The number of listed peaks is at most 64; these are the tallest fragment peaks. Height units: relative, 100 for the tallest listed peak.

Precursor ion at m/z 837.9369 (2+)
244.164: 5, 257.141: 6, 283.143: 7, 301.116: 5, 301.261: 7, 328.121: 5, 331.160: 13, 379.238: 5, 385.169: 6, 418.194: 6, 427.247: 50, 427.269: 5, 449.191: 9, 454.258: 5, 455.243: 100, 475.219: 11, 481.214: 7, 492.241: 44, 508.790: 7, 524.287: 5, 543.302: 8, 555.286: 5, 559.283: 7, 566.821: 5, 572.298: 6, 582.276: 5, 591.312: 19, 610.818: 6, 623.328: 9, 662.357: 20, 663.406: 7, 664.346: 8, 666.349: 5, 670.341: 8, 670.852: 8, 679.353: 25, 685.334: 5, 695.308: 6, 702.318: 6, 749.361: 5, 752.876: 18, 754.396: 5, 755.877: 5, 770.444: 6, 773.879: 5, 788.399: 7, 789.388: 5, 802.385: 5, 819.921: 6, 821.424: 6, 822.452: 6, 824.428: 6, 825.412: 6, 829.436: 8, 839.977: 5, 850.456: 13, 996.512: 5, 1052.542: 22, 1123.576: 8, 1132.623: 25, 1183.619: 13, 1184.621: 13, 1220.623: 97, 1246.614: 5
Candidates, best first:
1. VAFHPAGGLYAVGSNSK, probability 99%
Modified residues: none; Monoisotopic mass: 1673.8526 Da; Precursor mass error: +4.0 ppm; Explained intensity: 69%; Bond coverage: 11 of 16; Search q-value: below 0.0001; From protein: WD repeat-containing protein 47 (WDR47, O94967); Position in protein: 612-628; Taxon: Homo sapiens; Measured neutral mass: 1673.859 Da; Specificity: one end was not made by the enzyme
Assigned peaks: 283.143 (int(PAGG)), 331.160 (y3-NH3), 418.194 (y4-NH3), 427.247 (a4), 455.243 (b4), 475.219 (y5-NH3), 492.241 (y5), 591.312 (y6), 610.818 (y13++), 623.328 (b6), 662.357 (y7), 664.346 (b14++), 670.341 (y14-H2O++), 679.353 (y14++), 752.876 (y15++), 755.877 (b16-H2O++), 788.399 (y16++), 825.412 (y8), 829.436 (prec-NH3++), 850.456 (b9), 1052.542 (y11), 1123.576 (y12), 1183.619 (b12), 1184.621 (b12 isotope), 1220.623 (y13)

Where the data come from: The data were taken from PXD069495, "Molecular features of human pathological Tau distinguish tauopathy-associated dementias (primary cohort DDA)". The material is from Homo sapiens. The digest was prepared with trypsin. Run on timsTOF Pro.